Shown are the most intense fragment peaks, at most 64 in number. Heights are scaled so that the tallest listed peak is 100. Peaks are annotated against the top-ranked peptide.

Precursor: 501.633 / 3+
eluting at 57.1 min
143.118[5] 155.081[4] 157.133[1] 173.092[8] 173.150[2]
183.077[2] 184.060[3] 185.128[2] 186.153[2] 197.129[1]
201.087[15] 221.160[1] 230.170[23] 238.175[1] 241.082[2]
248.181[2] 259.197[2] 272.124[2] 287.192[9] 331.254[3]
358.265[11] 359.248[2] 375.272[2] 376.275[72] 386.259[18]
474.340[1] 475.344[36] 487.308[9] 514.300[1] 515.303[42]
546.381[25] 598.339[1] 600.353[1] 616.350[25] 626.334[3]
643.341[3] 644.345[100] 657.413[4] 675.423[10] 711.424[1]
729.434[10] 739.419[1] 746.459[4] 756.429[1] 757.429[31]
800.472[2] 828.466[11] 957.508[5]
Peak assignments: 157.133 [LA-CO internal], 173.092 [AE-CO internal], 183.077 [AE-H2O internal], 185.128 [LA internal], 201.087 [AE internal], 230.170 [whole tag], 238.175 [y2++], 259.197 [a1], 272.124 [AEA internal], 287.192 [b1], 358.265 [a2], 359.248 [y1-NH3], 376.275 [y1], 386.259 [b2], 475.344 [y2], 487.308 [a3], 515.303 [b3], 546.381 [y3], 616.350 [a4], 626.334 [b4-H2O], 644.345 [b4], 657.413 [y4-H2O], 675.423 [y4], 729.434 [y5-NH3], 739.419 [b5-H2O], 746.459 [y5], 757.429 [b5], 800.472 [a6], 828.466 [b6], 957.508 [b7]
Putative peptide: [+229.1629]-GVEELAEAVK[+229.1629] (prob. 99%)
Mods: a TMT 6/10/11-plex tag on the N-terminus and a TMT 6/10/11-plex tag on K10 | Chemical formula: C61[13C]8H117N13[15N]2O21 | Monoisotopic mass: 1501.8758 Da | Backbone bonds with an ion: 9 of 9 | Precursor neutral mass: 1501.877 Da

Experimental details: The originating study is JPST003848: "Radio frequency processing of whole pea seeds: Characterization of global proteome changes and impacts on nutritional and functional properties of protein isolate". organism=Lathyrus oleraceus subsp. oleraceus. Conditions of this sample: material: seed protein isolate. The protease used was trypsin. How were the spectra acquired? On Q Exactive, using HCD.